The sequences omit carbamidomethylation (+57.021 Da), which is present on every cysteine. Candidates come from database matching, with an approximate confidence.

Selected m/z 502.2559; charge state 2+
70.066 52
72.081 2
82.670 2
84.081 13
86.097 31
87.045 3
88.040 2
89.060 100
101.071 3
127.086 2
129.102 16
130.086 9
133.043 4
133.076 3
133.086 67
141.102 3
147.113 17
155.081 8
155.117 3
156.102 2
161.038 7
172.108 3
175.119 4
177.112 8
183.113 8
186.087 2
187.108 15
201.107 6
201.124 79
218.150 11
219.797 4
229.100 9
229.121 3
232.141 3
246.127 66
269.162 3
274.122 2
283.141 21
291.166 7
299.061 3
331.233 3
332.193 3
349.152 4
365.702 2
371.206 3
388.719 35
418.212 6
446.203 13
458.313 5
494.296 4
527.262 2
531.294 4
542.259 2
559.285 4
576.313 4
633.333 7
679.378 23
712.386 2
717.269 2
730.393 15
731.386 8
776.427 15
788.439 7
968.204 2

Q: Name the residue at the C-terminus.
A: Lysine [K].

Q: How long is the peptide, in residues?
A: It has 10 residues.

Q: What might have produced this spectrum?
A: CIPGPFGAGK (prob. 0.99)

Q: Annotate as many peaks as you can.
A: y1 = 147.113, y4 = 332.193, y6 = 576.313, y7 = 633.333, y8 = 730.393, y8(2+) = 365.702, b2 = 274.122, y1-H2O = 129.102, y1-NH3 = 130.086, y2-NH3 = 187.108, y6-NH3 = 559.285, a1 = 133.043, a2 = 246.127, internal GAG = 186.087, internal PGPFGA = 527.262, imm(P) = 70.066, imm(K-NH3) = 84.081, imm(L/I) = 86.097, y8 isotope = 731.386